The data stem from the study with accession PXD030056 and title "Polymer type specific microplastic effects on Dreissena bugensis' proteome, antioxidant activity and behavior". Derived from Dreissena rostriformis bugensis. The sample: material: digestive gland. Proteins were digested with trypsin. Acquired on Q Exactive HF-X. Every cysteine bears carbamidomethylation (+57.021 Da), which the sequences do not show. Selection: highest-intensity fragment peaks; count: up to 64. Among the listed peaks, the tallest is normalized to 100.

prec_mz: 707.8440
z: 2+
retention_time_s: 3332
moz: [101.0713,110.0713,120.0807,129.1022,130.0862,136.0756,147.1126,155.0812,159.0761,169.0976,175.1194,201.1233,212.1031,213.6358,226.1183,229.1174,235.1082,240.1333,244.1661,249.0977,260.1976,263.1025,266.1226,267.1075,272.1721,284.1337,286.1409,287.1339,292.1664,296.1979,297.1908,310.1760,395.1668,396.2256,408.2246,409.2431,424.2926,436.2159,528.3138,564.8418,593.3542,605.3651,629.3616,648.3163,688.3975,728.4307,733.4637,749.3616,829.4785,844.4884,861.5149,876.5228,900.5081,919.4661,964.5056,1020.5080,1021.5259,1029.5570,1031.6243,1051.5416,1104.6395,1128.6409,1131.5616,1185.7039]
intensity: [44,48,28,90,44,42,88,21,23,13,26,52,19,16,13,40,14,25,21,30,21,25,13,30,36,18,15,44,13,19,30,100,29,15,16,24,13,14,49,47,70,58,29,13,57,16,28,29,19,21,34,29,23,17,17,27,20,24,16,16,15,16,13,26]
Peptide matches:
  [Acetyl]-SHQTGITASDDLK, 99%
Mods: acetylation on the N-terminus
Theoretical neutral mass: 1413.6736 Da
Precursor mass error: -0.1 ppm
Share of listed intensity explained: 30%
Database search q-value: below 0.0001
Protein: Uncharacterized protein (DPMN_129832, A0A9D4H3G3)
Location: 2-14
Precursor neutral mass: 1413.673 Da
Order not shown by the fragments: S1-H2, G5-I6, A8-D11
Fragment annotation:
mz,ion
147.1126,y1
260.1976,y2
648.3163,y6
749.3616,y7
919.4661,y9
1020.5080,y10
267.1075,b2
395.1668,b3
129.1022,y1-H2O
130.0862,y1-NH3
1131.5616,y11-NH3
249.0977,b2-H2O
287.1339,internal QTG
101.0713,imm(Q)
110.0713,imm(H)